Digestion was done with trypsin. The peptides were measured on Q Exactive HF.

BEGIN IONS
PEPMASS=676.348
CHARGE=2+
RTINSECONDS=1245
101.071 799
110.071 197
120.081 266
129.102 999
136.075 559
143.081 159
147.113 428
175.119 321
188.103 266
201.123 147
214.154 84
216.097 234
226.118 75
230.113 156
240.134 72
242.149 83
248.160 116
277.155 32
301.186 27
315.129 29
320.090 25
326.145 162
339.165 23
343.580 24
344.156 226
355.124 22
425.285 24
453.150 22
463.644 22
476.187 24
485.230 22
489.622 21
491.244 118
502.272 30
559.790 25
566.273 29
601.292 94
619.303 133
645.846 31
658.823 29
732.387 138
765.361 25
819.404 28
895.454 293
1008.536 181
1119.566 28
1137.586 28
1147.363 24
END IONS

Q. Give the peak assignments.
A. 147.113 [y1], 248.160 [y2], 491.244 [y4], 619.303 [y5], 732.387 [y6], 895.454 [y7], 1008.536 [y8], 216.097 [b2], 344.156 [b3], 129.102 [y1-H2O], 601.292 [y5-H2O], 1119.566 [y9-NH3], 559.790 [y9-H2O++], 326.145 [b3-H2O], 188.103 [a2], 214.154 [QI-CO internal], 230.113 [TQ internal], 242.149 [QI internal], 277.155 [IY internal], 101.071 [immonium Q], 136.075 [immonium Y]

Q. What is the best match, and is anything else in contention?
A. NTQIYIQNETK
Reliability: 0.99